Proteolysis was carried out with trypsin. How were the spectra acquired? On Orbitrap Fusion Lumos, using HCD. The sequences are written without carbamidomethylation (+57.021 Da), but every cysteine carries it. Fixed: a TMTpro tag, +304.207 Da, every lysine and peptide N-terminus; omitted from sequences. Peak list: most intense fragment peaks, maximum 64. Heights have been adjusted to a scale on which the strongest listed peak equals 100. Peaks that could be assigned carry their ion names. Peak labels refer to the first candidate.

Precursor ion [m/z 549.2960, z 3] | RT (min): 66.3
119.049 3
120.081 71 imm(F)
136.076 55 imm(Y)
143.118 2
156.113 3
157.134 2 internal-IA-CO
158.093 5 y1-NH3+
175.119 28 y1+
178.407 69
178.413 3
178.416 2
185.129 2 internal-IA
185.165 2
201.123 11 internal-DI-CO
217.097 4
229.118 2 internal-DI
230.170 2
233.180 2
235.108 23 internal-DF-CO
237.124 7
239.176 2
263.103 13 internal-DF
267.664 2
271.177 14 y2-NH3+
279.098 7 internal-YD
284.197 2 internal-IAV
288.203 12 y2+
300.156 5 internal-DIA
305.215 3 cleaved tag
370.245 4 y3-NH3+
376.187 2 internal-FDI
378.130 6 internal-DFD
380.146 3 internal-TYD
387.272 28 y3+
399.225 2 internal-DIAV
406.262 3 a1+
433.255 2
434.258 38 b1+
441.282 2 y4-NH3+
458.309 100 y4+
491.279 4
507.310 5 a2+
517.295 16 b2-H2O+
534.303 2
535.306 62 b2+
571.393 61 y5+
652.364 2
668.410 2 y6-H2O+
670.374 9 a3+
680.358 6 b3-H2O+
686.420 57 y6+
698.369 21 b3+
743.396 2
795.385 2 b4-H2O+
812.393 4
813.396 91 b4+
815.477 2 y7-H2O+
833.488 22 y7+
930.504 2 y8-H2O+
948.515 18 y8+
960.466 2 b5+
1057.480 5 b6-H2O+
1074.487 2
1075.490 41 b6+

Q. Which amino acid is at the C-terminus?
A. Residue: arginine (R).

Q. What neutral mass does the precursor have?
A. With 1.00728 as the proton mass, (m/z − 1.00728) × 3 = 1644.866 Da.

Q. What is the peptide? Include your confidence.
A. ETYDFDIAVLR, 99%

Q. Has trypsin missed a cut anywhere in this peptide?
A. It has none.